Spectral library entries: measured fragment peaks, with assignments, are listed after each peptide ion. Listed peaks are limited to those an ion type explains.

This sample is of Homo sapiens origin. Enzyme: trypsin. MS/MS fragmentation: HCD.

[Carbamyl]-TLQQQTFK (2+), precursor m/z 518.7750
pic 120.081 / 94 immonium F
pic 129.102 / 428 y(1)-18
pic 130.086 / 284 y(1)-17
pic 145.061 / 352 b(1)
pic 147.113 / 589 y(1)
pic 212.103 / 156 internal QT-18
pic 221.128 / 62 internal TF-28
pic 230.114 / 79 internal QT
pic 240.134 / 482 b(2)-18
pic 242.150 / 277 internal LQ
pic 249.123 / 82 internal TF
pic 257.124 / 326 internal QQ
pic 258.145 / 87 b(2)
pic 276.171 / 96 y(2)-18
pic 294.181 / 487 y(2)
pic 340.160 / 156 internal QQT-18
pic 358.174 / 104 internal QQT
pic 370.209 / 52 internal LQQ
pic 381.200 / 335 y(6)-18^2+
pic 385.183 / 152 internal QQQ
pic 395.228 / 660 y(3)
pic 446.748 / 55 y(7)^2+
pic 486.231 / 55 internal QQQT
pic 505.276 / 253 y(4)-18
pic 506.260 / 340 y(4)-17
pic 523.287 / 427 y(4)
pic 633.336 / 291 y(5)-18
pic 634.319 / 531 y(5)-17
pic 651.345 / 687 y(5)
pic 761.393 / 390 y(6)-18
pic 762.378 / 1000 y(6)-17
pic 779.403 / 843 y(6)
pic 875.470 / 75 y(7)-17
pic 892.488 / 291 y(7)
Reliability: 99%

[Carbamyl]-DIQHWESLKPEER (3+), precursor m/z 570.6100
pic 159.040 / 30 b(1)
pic 159.091 / 48 immonium W
pic 173.128 / 52 internal SL-28
pic 175.119 / 187 y(1)
pic 183.112 / 29 internal SL-18
pic 199.107 / 35 internal PE-28
pic 201.123 / 175 internal SL
pic 227.102 / 72 internal PE
pic 242.149 / 32 internal IQ
pic 244.128 / 40 a(2)
pic 265.631 / 100 y(4)^2+
pic 272.124 / 63 b(2)
pic 296.151 / 56 internal HW-28
pic 304.161 / 282 y(2)
pic 324.145 / 91 internal HW
pic 329.680 / 50 y(5)^2+
pic 429.736 / 59 y(7)^2+
pic 433.205 / 54 y(3)
pic 437.553 / 35 y(10)^3+
pic 513.231 / 61 y(4)-17
pic 530.256 / 1000 y(4)
pic 537.240 / 103 b(4)
pic 587.298 / 95 y(9)^2+
pic 655.826 / 195 y(10)^2+
pic 658.351 / 179 y(5)
pic 710.849 / 75 y(11)-18^2+
pic 711.345 / 127 y(11)-17^2+
pic 771.438 / 54 y(6)
pic 835.338 / 29 b(6)-17
pic 852.360 / 75 b(6)
pic 855.409 / 30 p^2+
pic 858.466 / 143 y(7)
pic 921.382 / 78 b(7)-18
pic 922.374 / 43 b(7)-17
pic 939.396 / 51 b(7)
pic 987.509 / 122 y(8)
pic 1034.466 / 39 b(8)-18
pic 1173.590 / 100 y(9)
Reliability: 99%

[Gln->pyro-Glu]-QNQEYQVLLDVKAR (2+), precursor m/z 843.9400
pic 136.075 / 54 immonium Y
pic 175.120 / 99 y(1)
pic 246.156 / 230 y(2)
pic 354.141 / 501 b(3)
pic 374.251 / 309 y(3)
pic 466.159 / 228 b(4)-17
pic 473.320 / 892 y(4)
pic 483.184 / 1000 b(4)
pic 588.350 / 538 y(5)
pic 618.255 / 89 a(5)
pic 646.246 / 429 b(5)
pic 701.433 / 551 y(6)
pic 774.307 / 246 b(6)
pic 814.513 / 949 y(7)
pic 835.427 / 100 p-17^2+
pic 873.373 / 780 b(7)
pic 913.579 / 591 y(8)
pic 986.453 / 127 b(8)
pic 1041.641 / 464 y(9)
pic 1204.707 / 211 y(10)
Reliability: 90%

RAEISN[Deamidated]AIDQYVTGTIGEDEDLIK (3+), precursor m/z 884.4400
pic 129.102 / 277 y(1)-18
pic 130.086 / 144 y(1)-17
pic 136.075 / 776 immonium Y
pic 147.112 / 274 y(1)
pic 171.113 / 101 internal IG
pic 173.128 / 125 internal IS-28
pic 183.112 / 94 internal IS-18
pic 187.144 / 100 y(3)^2+
pic 197.128 / 108 internal TI-18
pic 201.123 / 242 internal IS
pic 215.139 / 135 internal TI
pic 216.097 / 98 internal DQ-28
pic 217.081 / 54 internal ED-28
pic 229.117 / 191 internal ID
pic 243.132 / 153 internal EI
pic 244.092 / 294 internal DQ
pic 245.075 / 54 internal ED
pic 258.145 / 80 internal VTG
pic 260.196 / 123 y(2)
pic 428.730 / 144 b(8)^2+
pic 486.243 / 116 b(9)^2+
pic 488.307 / 94 y(4)
pic 550.274 / 164 b(10)^2+
pic 631.804 / 277 b(11)^2+
pic 672.330 / 337 b(6)
pic 731.860 / 134 b(13)^2+
pic 732.376 / 176 y(6)
pic 743.365 / 625 b(7)
pic 828.451 / 125 a(8)
pic 856.452 / 574 b(8)
pic 861.418 / 234 y(7)
pic 900.420 / 54 y(8)-18
pic 918.440 / 1000 y(8)
pic 971.472 / 471 b(9)
pic 1031.520 / 298 y(9)
pic 1099.534 / 750 b(10)
pic 1132.569 / 214 y(10)
pic 1171.574 / 133 y(11)-18
pic 1189.593 / 358 y(11)
pic 1234.603 / 132 a(11)
pic 1262.596 / 477 b(11)
pic 1272.640 / 171 y(12)-18
pic 1273.623 / 95 y(12)-17
pic 1290.639 / 484 y(12)
pic 1333.666 / 55 a(12)
pic 1361.662 / 249 b(12)
pic 1389.702 / 196 y(13)
Reliability: 99%